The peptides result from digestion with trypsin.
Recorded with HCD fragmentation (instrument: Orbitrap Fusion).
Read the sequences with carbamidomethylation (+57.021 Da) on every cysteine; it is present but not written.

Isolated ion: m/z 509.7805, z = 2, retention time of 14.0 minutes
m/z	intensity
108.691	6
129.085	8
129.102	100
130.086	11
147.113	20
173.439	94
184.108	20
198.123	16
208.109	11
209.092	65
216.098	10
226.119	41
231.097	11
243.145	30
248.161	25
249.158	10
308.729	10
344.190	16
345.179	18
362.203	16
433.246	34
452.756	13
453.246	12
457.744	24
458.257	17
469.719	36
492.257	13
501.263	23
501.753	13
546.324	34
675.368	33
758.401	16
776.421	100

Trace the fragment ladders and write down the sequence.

Precursor at m/z 509.7805 and 2+, hence neutral mass 1017.546 Da.

From a start of water plus a proton (19.018), the y ions read from the C-terminal end:
y1 147.113: +128.095 = K
y2 248.161: +101.048 = T
y3 362.203: +114.042 = N
y4 433.246: +71.043 = A
y5 546.324: +113.078 = L/I
y6 675.368: +129.044 = E
y7 776.421: +101.053 = T
Gap from the last y ion to MH+: 242.13 = maybe E + L/I, or K + N; order not shown

From the N-terminus, the b series, with one proton (1.007) as its origin:
b2 243.145: +242.138 = maybe E + L/I, or K + N; order not shown
b3 344.190: +101.045 = T

That gives (242.138 Da)TELANTK; these steps do not settle the rest. Mass does not tell L from I, so L stands for either.

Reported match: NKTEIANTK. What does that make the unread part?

242.138 = NK (calculated 242.138)
The peptide's calculated mass is 1017.545 Da.

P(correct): 99%
What each peak is: 129.102 is y1-H2O, 130.086 is y1-NH3, 147.113 is y1, 216.098 is internal-NT, 226.119 is b2-NH3, 231.097 is internal-TE, 243.145 is b2, 248.161 is y2, 344.190 is b3, 345.179 is y3-NH3, 362.203 is y3, 433.246 is y4, 452.756 is y8^2+, 501.263 is precursor-NH3^2+, 546.324 is y5, 675.368 is y6, 758.401 is y7-H2O, 776.421 is y7